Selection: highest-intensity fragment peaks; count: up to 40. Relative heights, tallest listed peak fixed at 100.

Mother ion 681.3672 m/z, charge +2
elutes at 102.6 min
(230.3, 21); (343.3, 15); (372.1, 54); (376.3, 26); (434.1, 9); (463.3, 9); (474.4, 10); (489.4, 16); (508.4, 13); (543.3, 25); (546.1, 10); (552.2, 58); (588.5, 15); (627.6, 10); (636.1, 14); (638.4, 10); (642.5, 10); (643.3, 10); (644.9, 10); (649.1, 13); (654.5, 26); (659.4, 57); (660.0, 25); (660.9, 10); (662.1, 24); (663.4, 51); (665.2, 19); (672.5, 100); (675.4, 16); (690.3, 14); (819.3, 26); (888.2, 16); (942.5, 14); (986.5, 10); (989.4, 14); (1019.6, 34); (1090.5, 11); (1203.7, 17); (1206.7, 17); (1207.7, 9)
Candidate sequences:
* (tmt)-IMSEEGLTPR | very high, 99%
Modified residues: a TMT 6/10/11-plex tag on the N-terminus
Formula: C55[13C]4H101N14[15N]O19S
Mass error: -1.8 ppm
Explained intensity: 19%
Backbone bonds with an ion: 6 of 9
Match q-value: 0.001
Observed mass: 1360.720 Da
Matched peaks: 343.3 is b1, 474.4 is b2, 543.3 is y5 or b3-H2O, 690.3 is b4, 819.3 is b5, 888.2 is y8, 989.4 is b7, 1019.6 is y9, 1090.5 is b8

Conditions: The protein sample was treated with trypsin for digestion. Instrument and fragmentation method: Orbitrap Fusion Lumos, CID. The fragment scans are low resolution (about ±0.5 m/z).